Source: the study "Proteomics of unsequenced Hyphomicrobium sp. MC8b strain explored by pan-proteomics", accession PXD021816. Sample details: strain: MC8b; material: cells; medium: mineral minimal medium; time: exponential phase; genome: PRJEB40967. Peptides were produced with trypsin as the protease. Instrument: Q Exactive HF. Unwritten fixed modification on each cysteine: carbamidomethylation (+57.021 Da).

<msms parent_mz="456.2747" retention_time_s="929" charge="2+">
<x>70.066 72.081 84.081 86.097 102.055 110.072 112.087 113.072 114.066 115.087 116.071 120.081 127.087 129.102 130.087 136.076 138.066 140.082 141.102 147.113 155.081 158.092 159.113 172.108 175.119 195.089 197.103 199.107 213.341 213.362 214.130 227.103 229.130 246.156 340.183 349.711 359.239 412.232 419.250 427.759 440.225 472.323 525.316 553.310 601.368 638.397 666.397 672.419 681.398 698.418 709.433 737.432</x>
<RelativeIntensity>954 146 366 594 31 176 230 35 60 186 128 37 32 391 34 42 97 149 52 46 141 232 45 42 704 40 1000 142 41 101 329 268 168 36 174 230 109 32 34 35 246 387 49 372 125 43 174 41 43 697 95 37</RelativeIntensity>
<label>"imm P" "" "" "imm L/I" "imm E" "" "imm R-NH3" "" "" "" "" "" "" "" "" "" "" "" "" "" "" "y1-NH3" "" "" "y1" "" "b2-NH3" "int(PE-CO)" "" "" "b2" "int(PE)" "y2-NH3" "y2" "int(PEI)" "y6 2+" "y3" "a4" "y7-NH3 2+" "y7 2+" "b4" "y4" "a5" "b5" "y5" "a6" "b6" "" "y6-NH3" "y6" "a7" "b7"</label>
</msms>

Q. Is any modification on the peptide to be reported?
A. Nope.

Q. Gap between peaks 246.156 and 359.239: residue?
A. The observed gap, 113.083, agrees with the residue mass of leucine or isoleucine (L/I), 113.084.

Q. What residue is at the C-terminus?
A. It is arginine (R).

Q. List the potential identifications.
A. GRPEIIAR
Reliability: secure, 99%
Other candidates: nothing close

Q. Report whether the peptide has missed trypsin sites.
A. There are none.

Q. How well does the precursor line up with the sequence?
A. Computed m/z 456.2747, giving 0.0 ppm error.